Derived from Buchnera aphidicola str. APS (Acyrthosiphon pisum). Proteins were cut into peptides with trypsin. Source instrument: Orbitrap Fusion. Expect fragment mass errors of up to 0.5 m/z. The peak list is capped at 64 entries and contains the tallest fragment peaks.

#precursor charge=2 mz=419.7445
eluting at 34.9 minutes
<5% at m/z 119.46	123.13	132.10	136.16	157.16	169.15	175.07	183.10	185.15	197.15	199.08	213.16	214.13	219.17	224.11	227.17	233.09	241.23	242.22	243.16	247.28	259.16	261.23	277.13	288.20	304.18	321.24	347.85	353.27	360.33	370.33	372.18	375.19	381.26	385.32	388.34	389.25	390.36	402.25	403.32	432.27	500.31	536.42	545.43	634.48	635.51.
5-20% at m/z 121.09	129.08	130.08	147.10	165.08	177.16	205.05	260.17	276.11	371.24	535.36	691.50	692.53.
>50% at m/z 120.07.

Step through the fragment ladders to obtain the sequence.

From precursor m/z 419.7445 and charge 2+, the neutral mass comes to 837.474 Da.

Start at 19.018 (water plus a proton) and follow the y series from the C-terminus:
y1 147.10: +128.08 = K/Q
y2 260.17: +113.07 = L/I
y3 388.34: +128.17 = K/Q
y4 535.36: +147.02 = F
y5 634.48: +99.12 = V
y6 691.50: +57.02 = G
Step from the last y ion to MH+: 146.98 = F

b series, N-terminal residue first, counted from a proton (1.007):
b2 205.05: +204.04 = a gap that could be F + G, or G + M(+15.99)
b3 304.18: +99.13 = V

Match = FGVFQLK, mass (calc.) = 837.475 Da. The steps do not tell L from I or K from Q, so the letters chosen there are not shown by the ladders.

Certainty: 99%
Peak identities: {"129.08": "y1-H2O", "147.10": "y1", "177.16": "a2", "205.05": "b2", "242.22": "y2-H2O", "260.17": "y2", "276.11": "a3", "304.18": "b3", "370.33": "y3-H2O", "371.24": "y3-NH3", "372.18": "y3-NH3 13C", "388.34": "y3", "535.36": "y4", "536.42": "y4 13C", "634.48": "y5", "635.51": "y5 13C", "691.50": "y6"}